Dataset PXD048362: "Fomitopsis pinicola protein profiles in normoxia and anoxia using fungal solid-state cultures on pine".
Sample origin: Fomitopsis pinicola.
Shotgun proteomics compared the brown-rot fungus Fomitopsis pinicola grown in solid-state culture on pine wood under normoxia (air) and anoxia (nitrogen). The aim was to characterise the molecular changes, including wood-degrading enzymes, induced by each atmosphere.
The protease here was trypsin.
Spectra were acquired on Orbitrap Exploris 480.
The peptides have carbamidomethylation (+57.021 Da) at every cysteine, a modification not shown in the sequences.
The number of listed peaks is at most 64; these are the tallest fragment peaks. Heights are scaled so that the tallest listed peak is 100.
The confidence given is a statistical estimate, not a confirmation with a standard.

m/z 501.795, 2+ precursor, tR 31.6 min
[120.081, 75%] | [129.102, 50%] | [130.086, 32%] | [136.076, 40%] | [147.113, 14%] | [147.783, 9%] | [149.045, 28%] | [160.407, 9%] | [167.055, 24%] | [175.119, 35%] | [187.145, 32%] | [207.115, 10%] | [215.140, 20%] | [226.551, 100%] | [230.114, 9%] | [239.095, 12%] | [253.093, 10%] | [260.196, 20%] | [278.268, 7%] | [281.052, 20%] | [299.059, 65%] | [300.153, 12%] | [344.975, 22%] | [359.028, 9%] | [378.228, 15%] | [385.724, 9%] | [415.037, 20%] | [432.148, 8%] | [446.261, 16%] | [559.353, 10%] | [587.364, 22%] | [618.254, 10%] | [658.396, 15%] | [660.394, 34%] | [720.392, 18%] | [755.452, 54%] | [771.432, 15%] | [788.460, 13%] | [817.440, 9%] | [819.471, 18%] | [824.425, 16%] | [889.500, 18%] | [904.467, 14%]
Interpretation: LTQTLGEIK (firm, 99%)
Modifications: none; Molecular formula: C44H79N11O15; Calculated monoisotopic mass: 1001.5757 Da; Intensity explained: 28%; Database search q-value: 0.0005; Measured neutral mass: 1001.575 Da
Labelled peaks:
129.102,y1-H2O
130.086,y1-NH3
147.113,y1
187.145,a2
215.140,b2
260.196,y2
385.724,y7-H2O++
446.261,y4
559.353,y5
660.394,y6
771.432,y7-NH3
788.460,y7
889.500,y8